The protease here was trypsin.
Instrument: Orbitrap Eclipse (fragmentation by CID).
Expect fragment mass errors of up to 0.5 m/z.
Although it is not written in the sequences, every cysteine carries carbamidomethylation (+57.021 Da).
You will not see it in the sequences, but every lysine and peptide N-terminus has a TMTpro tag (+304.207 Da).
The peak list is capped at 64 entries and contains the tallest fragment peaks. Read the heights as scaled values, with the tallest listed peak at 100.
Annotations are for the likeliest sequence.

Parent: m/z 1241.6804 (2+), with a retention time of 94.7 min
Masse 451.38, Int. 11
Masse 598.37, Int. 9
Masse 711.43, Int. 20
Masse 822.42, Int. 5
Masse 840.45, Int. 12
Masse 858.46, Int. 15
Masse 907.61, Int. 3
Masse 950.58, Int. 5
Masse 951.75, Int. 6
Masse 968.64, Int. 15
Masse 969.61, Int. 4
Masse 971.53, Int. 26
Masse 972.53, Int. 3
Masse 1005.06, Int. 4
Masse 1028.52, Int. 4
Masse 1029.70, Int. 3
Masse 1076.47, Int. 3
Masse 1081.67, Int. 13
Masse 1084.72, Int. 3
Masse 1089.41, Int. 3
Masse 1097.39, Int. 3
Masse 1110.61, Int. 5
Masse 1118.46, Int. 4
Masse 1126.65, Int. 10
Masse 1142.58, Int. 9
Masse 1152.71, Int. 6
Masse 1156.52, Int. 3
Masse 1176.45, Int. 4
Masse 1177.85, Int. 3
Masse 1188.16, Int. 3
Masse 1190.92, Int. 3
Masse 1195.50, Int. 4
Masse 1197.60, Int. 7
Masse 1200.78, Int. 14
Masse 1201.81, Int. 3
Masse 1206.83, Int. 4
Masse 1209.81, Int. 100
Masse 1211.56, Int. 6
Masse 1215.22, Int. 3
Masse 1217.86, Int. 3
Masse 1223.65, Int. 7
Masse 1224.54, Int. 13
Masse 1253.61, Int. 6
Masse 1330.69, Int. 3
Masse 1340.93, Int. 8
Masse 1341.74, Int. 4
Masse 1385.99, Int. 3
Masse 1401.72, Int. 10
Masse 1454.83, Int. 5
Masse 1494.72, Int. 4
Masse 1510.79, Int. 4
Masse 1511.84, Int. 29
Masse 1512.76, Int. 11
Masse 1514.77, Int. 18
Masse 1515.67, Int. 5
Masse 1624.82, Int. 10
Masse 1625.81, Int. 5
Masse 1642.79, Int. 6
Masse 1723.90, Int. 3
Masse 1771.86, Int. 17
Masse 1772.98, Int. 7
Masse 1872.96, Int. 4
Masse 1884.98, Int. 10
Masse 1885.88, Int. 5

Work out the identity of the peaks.
m/z 451.38: y1
m/z 598.37: y2
m/z 968.64: y5
m/z 1081.67: y6
m/z 1152.71: y7
m/z 1253.61: y8
m/z 1454.83: y10
m/z 1511.84: y11
m/z 1872.96: y14
m/z 858.46: b5
m/z 971.53: b6
m/z 1028.52: b7
m/z 1142.58: b8
m/z 1330.69: b10
m/z 1401.72: b11
m/z 1514.77: b12
m/z 1642.79: b13
m/z 1771.86: b14
m/z 1884.98: b15
m/z 822.42: y4-H2O
m/z 950.58: y5-H2O
m/z 1494.72: y11-NH3
m/z 1211.56: b9-H2O
m/z 711.43: y3 or b4
m/z 840.45: b5-H2O or y4
m/z 1624.82: b13-H2O or y12
m/z 969.61: y5 iso1
m/z 972.53: b6 iso1
m/z 1029.70: b7 iso1
m/z 1512.76: y11 iso1
m/z 1515.67: b12 iso1
m/z 1772.98: b14 iso1
m/z 1885.88: b15 iso1

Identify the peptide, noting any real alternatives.
  MSSTFIGNSTAIQELFK (0.85)
  M[+15.9949]SATFIGNSTAIQELFK (0.10)
The fragments do not clearly separate these candidates.

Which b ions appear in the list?
b5, b6, b7, b8, b10, b11, b12, b13, b14 and b15.

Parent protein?
Tubulin beta-3 chain (TUBB3, Q13509), residues 363 to 379.

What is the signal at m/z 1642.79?
The peak at m/z 1642.79 is b13: the first 13 residues (MSSTFIGNSTAIQ), charge 1+.

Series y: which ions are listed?
y1, y2, y5, y6, y7, y8, y10, y11 and y14.